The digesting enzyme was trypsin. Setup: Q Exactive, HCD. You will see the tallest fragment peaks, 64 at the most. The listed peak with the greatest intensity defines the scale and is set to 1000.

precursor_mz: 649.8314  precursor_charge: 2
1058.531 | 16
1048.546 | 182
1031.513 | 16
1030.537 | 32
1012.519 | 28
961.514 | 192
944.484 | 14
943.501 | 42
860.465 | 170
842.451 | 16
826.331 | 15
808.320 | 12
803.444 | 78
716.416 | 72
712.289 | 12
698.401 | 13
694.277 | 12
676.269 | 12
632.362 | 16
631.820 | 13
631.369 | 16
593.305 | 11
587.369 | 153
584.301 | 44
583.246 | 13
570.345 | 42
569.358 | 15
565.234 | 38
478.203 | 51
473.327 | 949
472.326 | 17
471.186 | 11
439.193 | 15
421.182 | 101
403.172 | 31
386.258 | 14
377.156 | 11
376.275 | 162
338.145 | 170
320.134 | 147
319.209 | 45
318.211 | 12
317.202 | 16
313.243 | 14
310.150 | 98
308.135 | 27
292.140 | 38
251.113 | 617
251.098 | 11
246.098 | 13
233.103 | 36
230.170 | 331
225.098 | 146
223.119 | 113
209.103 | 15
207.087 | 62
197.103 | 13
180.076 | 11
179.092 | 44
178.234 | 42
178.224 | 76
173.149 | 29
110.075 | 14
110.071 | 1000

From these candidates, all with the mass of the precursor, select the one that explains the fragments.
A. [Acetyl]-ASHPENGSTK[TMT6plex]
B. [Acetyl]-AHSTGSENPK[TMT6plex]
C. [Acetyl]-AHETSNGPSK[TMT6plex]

Candidate B.

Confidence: very high
Annotated peaks: immonium H = 110.071 | internal HS-CO = 197.103 | internal HS-H2O = 207.087 | a2 = 223.119 | internal HS = 225.098 | whole tag = 230.170 | b2-H2O = 233.103 | b2 = 251.113 | a3 = 310.150 | b3-H2O = 320.134 | b3 = 338.145 | y1 = 376.275 | b4-H2O = 421.182 | b4 = 439.193 | y2 = 473.327 | b5-H2O = 478.203 | b6-H2O = 565.234 | y3-H2O = 569.358 | y3-NH3 = 570.345 | b6 = 583.246 | y9-H2O²⁺ = 584.301 | y3 = 587.369 | y9²⁺ = 593.305 | b7-H2O = 694.277 | y4-H2O = 698.401 | b7 = 712.289 | y4 = 716.416 | y5 = 803.444 | b8-H2O = 808.320 | b8 = 826.331 | y6-H2O = 842.451 | y6 = 860.465 | y7-H2O = 943.501 | y7-NH3 = 944.484 | y7 = 961.514 | y8-H2O = 1030.537 | y8-NH3 = 1031.513 | y8 = 1048.546